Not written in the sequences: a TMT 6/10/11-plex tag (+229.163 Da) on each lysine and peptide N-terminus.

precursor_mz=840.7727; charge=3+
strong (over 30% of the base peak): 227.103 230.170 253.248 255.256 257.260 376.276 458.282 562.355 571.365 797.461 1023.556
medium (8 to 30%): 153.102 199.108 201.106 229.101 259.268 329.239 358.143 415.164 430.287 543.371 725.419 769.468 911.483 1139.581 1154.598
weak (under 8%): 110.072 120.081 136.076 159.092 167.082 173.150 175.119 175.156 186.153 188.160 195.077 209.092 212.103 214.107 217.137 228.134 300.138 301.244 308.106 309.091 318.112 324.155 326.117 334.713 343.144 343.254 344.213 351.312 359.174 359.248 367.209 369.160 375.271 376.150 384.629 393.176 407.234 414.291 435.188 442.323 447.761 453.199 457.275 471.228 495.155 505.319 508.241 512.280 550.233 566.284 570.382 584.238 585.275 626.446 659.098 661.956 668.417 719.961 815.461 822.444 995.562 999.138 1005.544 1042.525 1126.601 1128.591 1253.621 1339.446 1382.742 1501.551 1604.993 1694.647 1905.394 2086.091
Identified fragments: imm(Y) = 136.08, imm(W) = 159.09, int(PE-CO) = 199.11, int(PM-CO) = 201.11, int(PE-H2O) = 209.09, int(NP) = 212.10, int(PE) = 227.10, int(IN) = 228.13, int(PM) = 229.10, intact tag = 230.17, int(PMA) = 300.14, a1 = 301.24, int(MAD) = 318.11, int(PEP) = 324.16, b1 = 329.24, int(NPM) = 343.14, int(PEM) = 358.14, int(MIN) = 359.17, y1-NH3 = 359.25, y1 = 376.28, int(PMAD) = 415.16, a2 = 430.29, int(PEPE) = 453.20, b2 = 458.28, int(PEMI) = 471.23, a3 = 543.37, y2 = 562.36, b3 = 571.37, int(PEPEM) = 584.24, b4 = 668.42, y3 = 725.42, a5 = 769.47, b5 = 797.46, y5 = 911.48, a7 = 995.56, b7-H2O = 1005.54, b7 = 1023.56, y6 = 1042.53, a8 = 1126.60, y7 = 1139.58, b8 = 1154.60, y8 = 1253.62
Best candidate: VEIPEPEMINPMADYWK
Conf.: confident, 99%
Monoisotopic mass: 2519.2846 Da; Cleavages seen: 14 of 16; From protein: Oil body-associated protein 2A (KIW84_015179, A0A9D5BQ22); Precursor neutral mass: 2519.296 Da; Residues whose order the peaks leave open: P6-E7, A13-D14

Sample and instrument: The sample material stems from Lathyrus oleraceus subsp. oleraceus. Recorded for this sample: material: seed protein isolate. Cleavage enzyme: trypsin. The peptides were measured on Q Exactive.